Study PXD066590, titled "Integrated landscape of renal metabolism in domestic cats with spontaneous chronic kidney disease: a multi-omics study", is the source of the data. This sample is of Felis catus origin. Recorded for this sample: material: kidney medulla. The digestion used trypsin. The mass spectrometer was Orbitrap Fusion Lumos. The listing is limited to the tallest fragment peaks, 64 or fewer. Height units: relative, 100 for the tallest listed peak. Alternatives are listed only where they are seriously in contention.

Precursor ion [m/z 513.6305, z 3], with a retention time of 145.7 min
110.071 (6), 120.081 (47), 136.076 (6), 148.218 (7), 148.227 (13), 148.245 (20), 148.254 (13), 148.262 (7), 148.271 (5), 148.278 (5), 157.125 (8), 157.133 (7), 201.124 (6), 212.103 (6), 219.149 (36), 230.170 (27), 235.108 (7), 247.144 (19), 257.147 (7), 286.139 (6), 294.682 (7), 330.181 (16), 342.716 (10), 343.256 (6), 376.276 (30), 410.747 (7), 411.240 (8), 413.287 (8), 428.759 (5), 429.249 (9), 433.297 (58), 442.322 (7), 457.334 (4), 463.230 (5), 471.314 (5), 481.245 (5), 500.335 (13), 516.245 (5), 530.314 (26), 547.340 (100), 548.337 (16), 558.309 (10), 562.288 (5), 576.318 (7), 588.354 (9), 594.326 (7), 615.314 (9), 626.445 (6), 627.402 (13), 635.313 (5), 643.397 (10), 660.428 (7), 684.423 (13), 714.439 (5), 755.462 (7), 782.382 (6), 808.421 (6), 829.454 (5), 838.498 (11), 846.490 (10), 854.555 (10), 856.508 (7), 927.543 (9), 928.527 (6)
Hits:
1. FVFSLVDAINGK(tmt) [0.99]
Modifications: a TMT 6/10/11-plex tag on K12
Formula: C70[13C]4H116N15[15N]O19
Monoisotopic mass: 1537.8707 Da
Mass error: -0.7 ppm
Intensity explained: 56%
Bond coverage: 9 of 11
Organism: Felis catus
Residues the ladder does not order: F1-V2, F3-S4
Fragment ions:
immonium F	120.081
int SL	201.124
a2	219.149
intact tag	230.170
int FS	235.108
b2	247.144
int VDA	286.139
y1	376.276
y2	433.297
b4-H2O	463.230
b4	481.245
y3-NH3	530.314
y3	547.340
b5-H2O	576.318
b5	594.326
y4-NH3	643.397
y4	660.428
y5-NH3	714.439
b7	808.421
y6-NH3	829.454
y6	846.490
y7-H2O	927.543
y7-NH3	928.527